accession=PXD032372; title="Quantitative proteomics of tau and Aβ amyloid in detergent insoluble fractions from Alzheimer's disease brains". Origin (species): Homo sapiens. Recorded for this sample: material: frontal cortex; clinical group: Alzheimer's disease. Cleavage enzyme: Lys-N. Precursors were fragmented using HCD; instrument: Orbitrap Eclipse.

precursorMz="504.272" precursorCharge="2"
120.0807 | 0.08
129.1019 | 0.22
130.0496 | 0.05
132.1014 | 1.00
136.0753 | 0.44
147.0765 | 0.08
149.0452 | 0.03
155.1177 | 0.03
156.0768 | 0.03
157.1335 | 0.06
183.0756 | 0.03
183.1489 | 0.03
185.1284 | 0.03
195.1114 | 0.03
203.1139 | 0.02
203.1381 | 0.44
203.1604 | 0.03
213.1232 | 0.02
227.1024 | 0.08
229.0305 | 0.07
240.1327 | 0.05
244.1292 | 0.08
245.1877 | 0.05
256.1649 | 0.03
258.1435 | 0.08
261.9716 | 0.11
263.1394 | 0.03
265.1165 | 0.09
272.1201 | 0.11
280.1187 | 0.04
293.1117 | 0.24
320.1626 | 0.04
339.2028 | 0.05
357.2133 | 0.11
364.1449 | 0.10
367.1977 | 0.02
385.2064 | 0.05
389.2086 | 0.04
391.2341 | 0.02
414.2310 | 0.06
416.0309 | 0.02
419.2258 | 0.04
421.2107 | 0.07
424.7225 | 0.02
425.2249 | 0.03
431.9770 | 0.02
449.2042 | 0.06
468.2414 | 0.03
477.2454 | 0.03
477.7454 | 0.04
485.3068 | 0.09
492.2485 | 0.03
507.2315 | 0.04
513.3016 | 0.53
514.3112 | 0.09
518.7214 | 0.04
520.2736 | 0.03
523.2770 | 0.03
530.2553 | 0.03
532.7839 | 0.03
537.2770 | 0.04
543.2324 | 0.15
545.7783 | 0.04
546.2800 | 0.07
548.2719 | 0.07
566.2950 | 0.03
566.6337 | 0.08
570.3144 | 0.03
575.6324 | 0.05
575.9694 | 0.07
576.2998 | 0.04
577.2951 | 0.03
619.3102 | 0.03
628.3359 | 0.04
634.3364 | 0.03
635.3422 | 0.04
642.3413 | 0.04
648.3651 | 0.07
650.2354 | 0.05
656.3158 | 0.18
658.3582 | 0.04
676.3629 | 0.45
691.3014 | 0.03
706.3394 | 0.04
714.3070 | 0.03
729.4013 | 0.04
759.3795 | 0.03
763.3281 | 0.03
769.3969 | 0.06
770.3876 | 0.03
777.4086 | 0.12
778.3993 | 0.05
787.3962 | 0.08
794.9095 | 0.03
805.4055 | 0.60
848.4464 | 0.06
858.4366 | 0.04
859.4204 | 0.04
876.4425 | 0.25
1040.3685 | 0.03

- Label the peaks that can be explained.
  y1 +L (132.1014), y2 +A (203.1381), b2 +KE (258.1435), b3 +V (357.2133), b4 +G (414.2310), b5 +V (513.3016), b6 +Y (676.3629), b7 +E (805.4055), b8 +A (876.4425), y2-H2O (185.1284), y5-H2O (576.2998), b2-H2O (240.1327), b3-H2O (339.2028), b6-H2O (658.3582), b7-H2O (787.3962), b8-H2O (858.4366), b8-NH3 (859.4204), a5 (485.3068), a6 (648.3651), a7 (777.4086), a8 (848.4464), VGV internal (256.1649), VY internal (263.1394), YE-CO internal (265.1165), YE internal (293.1117), EVGV internal (385.2064), VGVY internal (419.2258), GVYE internal (449.2042), imm. Y (136.0753)

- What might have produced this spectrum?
  KEVGVYEAL
Reliability: 99%

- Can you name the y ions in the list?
  y1 and y2.

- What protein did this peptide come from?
  Malate dehydrogenase, cytoplasmic (MDH1, P40925), residues 205 to 213.